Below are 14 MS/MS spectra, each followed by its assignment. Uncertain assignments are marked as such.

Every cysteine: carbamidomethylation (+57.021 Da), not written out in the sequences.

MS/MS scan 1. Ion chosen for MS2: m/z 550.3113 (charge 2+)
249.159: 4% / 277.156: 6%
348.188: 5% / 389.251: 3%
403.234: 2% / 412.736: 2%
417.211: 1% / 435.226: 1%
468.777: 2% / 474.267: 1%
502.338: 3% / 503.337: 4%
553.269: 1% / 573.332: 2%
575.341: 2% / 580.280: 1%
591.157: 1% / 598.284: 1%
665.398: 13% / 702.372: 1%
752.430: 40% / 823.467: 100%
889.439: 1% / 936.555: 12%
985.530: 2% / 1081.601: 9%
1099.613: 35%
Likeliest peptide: YLASYLK(+86.04)R [0.90]
Backbone bonds with an ion: 6 of 7
Labelled peaks:
249.159 a(2)+
277.156 b(2)+
348.188 b(3)+
389.251 y(2)+
403.234 y(6)-H2O++
417.211 b(4)-H2O+
435.226 b(4)+
468.777 y(7)++
502.338 y(3)+
580.280 b(5)-H2O+
598.284 b(5)+
665.398 y(4)+
752.430 y(5)+
823.467 y(6)+
936.555 y(7)+
1099.613 parent+

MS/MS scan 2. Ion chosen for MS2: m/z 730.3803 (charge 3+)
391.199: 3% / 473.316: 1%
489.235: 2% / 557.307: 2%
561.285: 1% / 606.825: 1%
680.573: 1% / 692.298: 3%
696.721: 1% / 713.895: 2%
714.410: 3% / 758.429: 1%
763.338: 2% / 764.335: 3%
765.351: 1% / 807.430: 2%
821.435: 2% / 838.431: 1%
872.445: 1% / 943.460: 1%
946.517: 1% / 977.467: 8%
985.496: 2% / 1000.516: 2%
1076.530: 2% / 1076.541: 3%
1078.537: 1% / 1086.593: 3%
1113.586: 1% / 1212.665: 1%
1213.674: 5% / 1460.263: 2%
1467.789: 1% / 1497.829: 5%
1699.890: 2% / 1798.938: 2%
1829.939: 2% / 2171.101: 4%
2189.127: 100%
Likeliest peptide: FKDPGLVDQLVK(+86.04)ADSEWR [0.40]; or another sequence or form [0.60]
Labelled peaks:
391.199 b(3)+
489.235 y(7)++
557.307 b(10)++
606.825 b(11)++
692.298 y(5)+
713.895 b(12)++
763.338 y(6)+
872.445 b(8)+
977.467 y(7)+
1000.516 b(9)+
1076.541 y(8)+
1113.586 b(10)+
1212.665 b(11)+
1497.829 b(13)+
1699.890 b(15)+
1798.938 y(15)+
2189.127 parent+

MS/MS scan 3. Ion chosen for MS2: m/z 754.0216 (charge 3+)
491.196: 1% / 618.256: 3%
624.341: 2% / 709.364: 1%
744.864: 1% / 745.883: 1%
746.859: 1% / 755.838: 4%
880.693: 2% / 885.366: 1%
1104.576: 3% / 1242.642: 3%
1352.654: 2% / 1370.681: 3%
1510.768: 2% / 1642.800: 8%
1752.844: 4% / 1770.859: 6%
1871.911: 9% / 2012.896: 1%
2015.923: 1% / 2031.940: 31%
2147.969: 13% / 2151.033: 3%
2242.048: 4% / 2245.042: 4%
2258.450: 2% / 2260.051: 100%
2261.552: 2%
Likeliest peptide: LDCTQCLQHPWLMK(+86.04)DTK [0.35]; or another sequence or form [0.65]
Labelled peaks:
618.256 b(5)+
1104.576 y(8)+
1352.654 y(10)-NH3+
1642.800 y(12)+
1752.844 y(13)-H2O+
1770.859 y(13)+
1871.911 y(14)+
2012.896 b(15)+
2031.940 y(15)+
2260.051 parent+

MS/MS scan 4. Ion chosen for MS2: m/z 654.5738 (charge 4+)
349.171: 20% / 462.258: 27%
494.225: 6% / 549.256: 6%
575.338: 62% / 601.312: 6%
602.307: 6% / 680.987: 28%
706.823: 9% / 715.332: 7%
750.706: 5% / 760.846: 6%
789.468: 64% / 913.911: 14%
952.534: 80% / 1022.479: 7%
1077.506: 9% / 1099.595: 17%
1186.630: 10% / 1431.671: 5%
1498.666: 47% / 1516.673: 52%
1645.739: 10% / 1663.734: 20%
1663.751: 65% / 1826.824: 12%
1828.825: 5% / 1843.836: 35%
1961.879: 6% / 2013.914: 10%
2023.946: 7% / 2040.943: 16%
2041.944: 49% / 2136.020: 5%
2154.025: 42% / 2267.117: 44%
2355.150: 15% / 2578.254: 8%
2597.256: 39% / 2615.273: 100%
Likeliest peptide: FRPAEPHFTSDGSSFYK(+86.04)IISDK [0.40]; or another sequence or form [0.60]
Labelled peaks:
349.171 y(3)+
462.258 y(4)+
575.338 y(5)+
601.312 b(5)+
680.987 b(17)+++
706.823 b(13)-NH3++
715.332 b(13)++
789.468 y(6)+
913.911 b(16)++
952.534 y(7)+
1077.506 b(18)++
1099.595 y(8)+
1186.630 y(9)+
1498.666 b(14)-H2O+
1516.673 b(14)+
1645.739 b(15)-H2O+
1663.751 b(15)+
1826.824 b(16)+
2023.946 b(17)-NH3+
2040.943 b(17)+
2136.020 b(18)-H2O+
2154.025 b(18)+
2267.117 b(19)+
2615.273 parent+

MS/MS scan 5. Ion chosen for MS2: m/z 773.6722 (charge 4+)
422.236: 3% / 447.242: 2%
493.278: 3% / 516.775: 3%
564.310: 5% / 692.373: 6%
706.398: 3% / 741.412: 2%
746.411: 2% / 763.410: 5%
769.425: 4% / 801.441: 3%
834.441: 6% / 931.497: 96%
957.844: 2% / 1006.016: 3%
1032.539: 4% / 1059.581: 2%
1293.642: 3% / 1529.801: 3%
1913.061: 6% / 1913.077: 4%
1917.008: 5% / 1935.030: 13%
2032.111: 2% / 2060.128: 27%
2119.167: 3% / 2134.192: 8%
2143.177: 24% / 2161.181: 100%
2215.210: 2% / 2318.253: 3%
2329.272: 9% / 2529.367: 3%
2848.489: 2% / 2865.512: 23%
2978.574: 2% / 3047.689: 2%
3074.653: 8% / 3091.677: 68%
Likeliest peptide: LLGNM(+15.99)IVIVLGHHLGK(+86.04)DFTPAAQAAFQK [0.35]; or another sequence or form [0.65]
Labelled peaks:
422.236 y(3)+
493.278 y(4)+
516.775 y(10)++
564.310 y(5)+
692.373 y(6)+
763.410 y(7)+
769.425 parent-NH3++++
834.441 y(8)+
931.497 y(9)+
1032.539 y(10)+
1913.061 b(17)+
2060.128 b(18)+
2143.177 b(19)-H2O+
2161.181 b(19)+
2318.253 y(21)-NH3+
2329.272 b(21)+
2529.367 y(23)-H2O+
2848.489 y(26)-NH3+
2865.512 y(26)+
2978.574 y(27)+
3091.677 parent+

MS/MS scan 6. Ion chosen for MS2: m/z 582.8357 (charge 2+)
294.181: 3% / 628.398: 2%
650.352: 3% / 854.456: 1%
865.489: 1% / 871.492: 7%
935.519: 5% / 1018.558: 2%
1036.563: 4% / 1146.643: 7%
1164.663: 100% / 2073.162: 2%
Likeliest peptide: KTAK(+86.04)LQDFK [0.85]; or another sequence or form [0.15]
Backbone bonds with an ion: 6 of 8
Labelled peaks:
294.181 y(2)+
628.398 b(5)+
650.352 y(5)+
854.456 b(7)-NH3+
871.492 b(7)+
935.519 y(7)+
1018.558 b(8)+
1036.563 y(8)+
1164.663 parent+

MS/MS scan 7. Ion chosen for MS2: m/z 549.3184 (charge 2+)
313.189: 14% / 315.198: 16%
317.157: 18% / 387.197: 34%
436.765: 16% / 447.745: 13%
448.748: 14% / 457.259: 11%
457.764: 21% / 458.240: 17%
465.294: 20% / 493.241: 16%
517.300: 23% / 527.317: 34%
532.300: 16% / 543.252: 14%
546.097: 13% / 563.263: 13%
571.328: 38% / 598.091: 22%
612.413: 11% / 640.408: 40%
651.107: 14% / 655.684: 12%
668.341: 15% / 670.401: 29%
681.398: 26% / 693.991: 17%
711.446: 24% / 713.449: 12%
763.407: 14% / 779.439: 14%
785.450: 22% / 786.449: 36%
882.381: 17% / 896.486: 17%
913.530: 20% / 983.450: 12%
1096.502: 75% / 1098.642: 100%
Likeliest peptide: ALQK(+86.04)LAPDR [0.90]
Backbone bonds with an ion: 5 of 8
Labelled peaks:
313.189 b(3)+
387.197 y(3)+
448.748 y(7)-NH3++
457.259 y(7)++
458.240 y(4)+
527.317 b(4)+
571.328 y(5)+
612.413 a(5)+
640.408 b(5)+
711.446 b(6)+
785.450 y(6)+
896.486 y(7)-NH3+
913.530 y(7)+

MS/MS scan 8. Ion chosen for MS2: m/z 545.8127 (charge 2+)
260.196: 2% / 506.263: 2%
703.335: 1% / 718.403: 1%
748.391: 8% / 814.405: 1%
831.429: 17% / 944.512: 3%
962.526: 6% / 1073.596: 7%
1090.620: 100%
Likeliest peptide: KK(+86.04)LEMDLK [0.85]; or K(+86.04)KLEMDLK [0.05]
Backbone bonds with an ion: 5 of 7
Labelled peaks, assuming the first:
260.196 y(2)+
506.263 y(4)+
748.391 y(6)+
814.405 b(6)-NH3+
831.429 b(6)+
944.512 b(7)+
962.526 y(7)+
1090.620 parent+

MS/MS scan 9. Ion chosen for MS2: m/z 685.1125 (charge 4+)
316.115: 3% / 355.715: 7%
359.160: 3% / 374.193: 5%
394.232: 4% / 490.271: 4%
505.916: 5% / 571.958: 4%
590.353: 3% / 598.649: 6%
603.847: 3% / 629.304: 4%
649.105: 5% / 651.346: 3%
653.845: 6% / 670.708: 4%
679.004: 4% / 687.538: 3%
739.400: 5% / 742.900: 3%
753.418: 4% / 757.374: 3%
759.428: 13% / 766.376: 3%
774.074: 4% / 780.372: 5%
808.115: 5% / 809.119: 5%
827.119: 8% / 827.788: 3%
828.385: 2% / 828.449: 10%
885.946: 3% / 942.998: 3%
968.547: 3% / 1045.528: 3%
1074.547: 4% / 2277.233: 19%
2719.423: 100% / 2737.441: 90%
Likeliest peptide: EEGFPIRPHYFWPLLAGHQK(+86.04)TK [0.30]; or EEGFPIRPHYFWPLLAGHQKTK(+86.04) [0.10]; or another sequence or form [0.60]
Labelled peaks, assuming the first:
316.115 b(3)+
590.353 y(4)+
780.372 b(12)++
808.115 y(19)+++
827.119 y(20)+++
968.547 y(8)+
1045.528 b(9)-H2O+
1074.547 b(18)++
2737.441 parent+

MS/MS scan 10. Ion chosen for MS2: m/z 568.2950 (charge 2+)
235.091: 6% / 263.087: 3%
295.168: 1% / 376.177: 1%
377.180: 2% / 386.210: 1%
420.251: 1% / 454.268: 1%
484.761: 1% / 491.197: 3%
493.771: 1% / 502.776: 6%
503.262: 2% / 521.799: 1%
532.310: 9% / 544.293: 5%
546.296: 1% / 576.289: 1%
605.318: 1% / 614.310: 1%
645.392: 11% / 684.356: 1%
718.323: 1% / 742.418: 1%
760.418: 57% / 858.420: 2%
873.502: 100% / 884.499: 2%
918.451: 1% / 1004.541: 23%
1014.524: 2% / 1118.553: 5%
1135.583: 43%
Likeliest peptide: MMLDLNK(+72.02)AK [0.85]; or another sequence or form [0.15]
Backbone bonds with an ion: 6 of 8
Labelled peaks:
235.091 a(2)+
263.087 b(2)+
376.177 b(3)+
491.197 b(4)+
493.771 y(8)-H2O++
502.776 y(8)++
532.310 y(4)+
645.392 y(5)+
718.323 b(6)+
760.418 y(6)+
873.502 y(7)+
1004.541 y(8)+
1135.583 parent+

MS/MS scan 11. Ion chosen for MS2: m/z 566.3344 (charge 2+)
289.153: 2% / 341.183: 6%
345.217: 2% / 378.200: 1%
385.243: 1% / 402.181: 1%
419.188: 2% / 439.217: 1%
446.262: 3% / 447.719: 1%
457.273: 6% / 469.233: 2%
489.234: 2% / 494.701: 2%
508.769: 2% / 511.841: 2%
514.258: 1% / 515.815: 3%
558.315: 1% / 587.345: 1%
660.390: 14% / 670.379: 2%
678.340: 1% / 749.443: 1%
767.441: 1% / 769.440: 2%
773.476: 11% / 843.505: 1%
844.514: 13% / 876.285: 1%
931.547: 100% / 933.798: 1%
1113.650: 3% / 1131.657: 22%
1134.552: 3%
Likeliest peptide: TVSALK(+86.04)TTPK [0.90]
Backbone bonds with an ion: 7 of 9
Labelled peaks:
341.183 b(4)-H2O+
345.217 y(3)+
446.262 y(4)+
457.273 y(8)-H2O++
515.815 y(9)++
660.390 y(5)+
769.440 b(7)-H2O+
773.476 y(6)+
844.514 y(7)+
931.547 y(8)+
1131.657 parent+

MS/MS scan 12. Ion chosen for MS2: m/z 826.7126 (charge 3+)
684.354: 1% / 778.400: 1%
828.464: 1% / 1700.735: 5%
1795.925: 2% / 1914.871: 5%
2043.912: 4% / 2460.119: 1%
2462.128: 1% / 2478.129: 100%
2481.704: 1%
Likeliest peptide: unknown

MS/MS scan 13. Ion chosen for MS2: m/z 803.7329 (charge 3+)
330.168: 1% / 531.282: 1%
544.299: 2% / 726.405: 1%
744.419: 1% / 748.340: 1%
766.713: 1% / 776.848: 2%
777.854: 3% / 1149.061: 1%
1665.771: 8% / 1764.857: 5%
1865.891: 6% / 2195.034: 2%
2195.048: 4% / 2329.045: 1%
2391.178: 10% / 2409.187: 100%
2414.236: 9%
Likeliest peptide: LTDK(+86.04)TVIGCSGFHGDCLTLTK [0.40]; or another sequence or form [0.60]
Labelled peaks:
330.168 b(3)+
544.299 b(4)+
726.405 b(6)-H2O+
744.419 b(6)+
748.340 y(13)++
776.848 y(14)++
1665.771 y(15)+
1764.857 y(16)+
1865.891 y(17)+
2195.048 y(19)+
2409.187 parent+

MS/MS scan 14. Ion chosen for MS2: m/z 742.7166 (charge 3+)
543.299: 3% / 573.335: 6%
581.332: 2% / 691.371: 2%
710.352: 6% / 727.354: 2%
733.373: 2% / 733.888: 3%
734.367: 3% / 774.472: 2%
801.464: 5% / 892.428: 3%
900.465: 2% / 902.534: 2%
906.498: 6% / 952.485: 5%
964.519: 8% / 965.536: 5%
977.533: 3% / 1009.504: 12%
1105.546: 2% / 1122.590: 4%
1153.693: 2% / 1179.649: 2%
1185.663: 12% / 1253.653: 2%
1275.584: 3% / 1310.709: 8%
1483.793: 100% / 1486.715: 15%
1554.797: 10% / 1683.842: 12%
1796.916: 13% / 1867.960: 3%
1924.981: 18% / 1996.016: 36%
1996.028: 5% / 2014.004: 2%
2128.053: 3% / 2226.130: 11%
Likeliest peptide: VMAGALEGDIFIGPK(+86.04)AEEHR [0.35]; or another sequence or form [0.65]
Labelled peaks:
543.299 b(6)+
952.485 y(7)+
1009.504 y(8)+
1122.590 y(9)+
1554.797 y(13)+
1683.842 y(14)+
1796.916 y(15)+
1867.960 y(16)+
1924.981 y(17)+
1996.016 y(18)+
2226.130 parent+

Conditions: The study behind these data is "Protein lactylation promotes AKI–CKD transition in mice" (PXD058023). In terms of species, the sample is from Mus musculus. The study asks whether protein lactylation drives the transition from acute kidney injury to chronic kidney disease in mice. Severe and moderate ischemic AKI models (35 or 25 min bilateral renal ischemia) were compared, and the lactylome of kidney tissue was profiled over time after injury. The proteins were cleaved with trypsin. Recorded on timsTOF Pro. Charge deconvolution was applied to those fragments whose charge was readable.